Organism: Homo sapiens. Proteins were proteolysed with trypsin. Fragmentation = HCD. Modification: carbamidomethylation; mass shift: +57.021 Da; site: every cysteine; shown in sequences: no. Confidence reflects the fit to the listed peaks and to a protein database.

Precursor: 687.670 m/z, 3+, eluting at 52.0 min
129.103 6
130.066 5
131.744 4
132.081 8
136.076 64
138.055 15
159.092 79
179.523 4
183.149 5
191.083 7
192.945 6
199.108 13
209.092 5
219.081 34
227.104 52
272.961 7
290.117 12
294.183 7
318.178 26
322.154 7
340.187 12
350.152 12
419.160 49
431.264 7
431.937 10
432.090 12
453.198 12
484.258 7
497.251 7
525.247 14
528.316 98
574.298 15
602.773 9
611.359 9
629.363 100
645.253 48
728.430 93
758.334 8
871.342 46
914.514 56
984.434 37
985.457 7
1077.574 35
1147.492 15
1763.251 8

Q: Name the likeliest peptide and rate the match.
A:
* AM(ox)AEPEPEIYWVTPIGNK, 90%

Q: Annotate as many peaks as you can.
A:
y6: 629.363
y5: 528.316
y7: 728.430
immonium W: 159.092
immonium Y: 136.076
y8: 914.514
int. EP: 227.104
b4: 419.160
b6: 645.253
b8: 871.342
b9: 984.434
y9: 1077.574
b2: 219.081
y3: 318.178
b10: 1147.492
int. TP: 199.108
int. YW: 350.152
int. EPEP: 453.198
int. PEI: 340.187
b3: 290.117
y6-H2O: 611.359
y4: 431.264
a2: 191.083
int. WVTP: 484.258
int. YW-CO: 322.154
y1-H2O: 129.103
int. EP-H2O: 209.092

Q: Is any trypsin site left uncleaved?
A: Missed cleavages: none.

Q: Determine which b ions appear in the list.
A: b2, b3, b4, b6, b8, b9 and b10.

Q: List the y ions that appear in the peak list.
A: y3, y4, y5, y6, y7, y8 and y9.